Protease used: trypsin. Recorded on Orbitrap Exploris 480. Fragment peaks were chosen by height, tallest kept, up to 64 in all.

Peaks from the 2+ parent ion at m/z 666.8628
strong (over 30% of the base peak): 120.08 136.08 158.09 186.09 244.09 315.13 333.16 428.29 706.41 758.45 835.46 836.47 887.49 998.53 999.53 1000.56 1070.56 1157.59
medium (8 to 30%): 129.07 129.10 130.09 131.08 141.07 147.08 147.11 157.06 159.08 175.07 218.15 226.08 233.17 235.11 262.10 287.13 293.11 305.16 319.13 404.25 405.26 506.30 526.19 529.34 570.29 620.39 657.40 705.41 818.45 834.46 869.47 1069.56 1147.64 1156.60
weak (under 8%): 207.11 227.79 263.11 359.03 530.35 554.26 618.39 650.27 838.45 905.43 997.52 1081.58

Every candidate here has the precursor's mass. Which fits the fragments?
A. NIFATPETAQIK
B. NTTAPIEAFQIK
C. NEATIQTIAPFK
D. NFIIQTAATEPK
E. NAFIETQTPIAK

E: NAFIETQTPIAK. Matched ions (b and y): 2 for A, 1 for B, 3 for C, 1 for D and 12 for E.

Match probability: 99%
Annotation:
| m/z | ion |
|---|---|
| 120.08 | imm F |
| 129.10 | y1-H2O+ |
| 130.09 | y1-NH3+ |
| 147.11 | y1+ |
| 158.09 | a2+ |
| 186.09 | b2+ |
| 218.15 | y2+ |
| 305.16 | a3+ |
| 333.16 | b3+ |
| 428.29 | y4+ |
| 529.34 | y5+ |
| 657.40 | y6+ |
| 758.45 | y7+ |
| 869.47 | y8-H2O+ |
| 887.49 | y8+ |
| 905.43 | b8+ |
| 1000.56 | y9+ |
| 1147.64 | y10+ |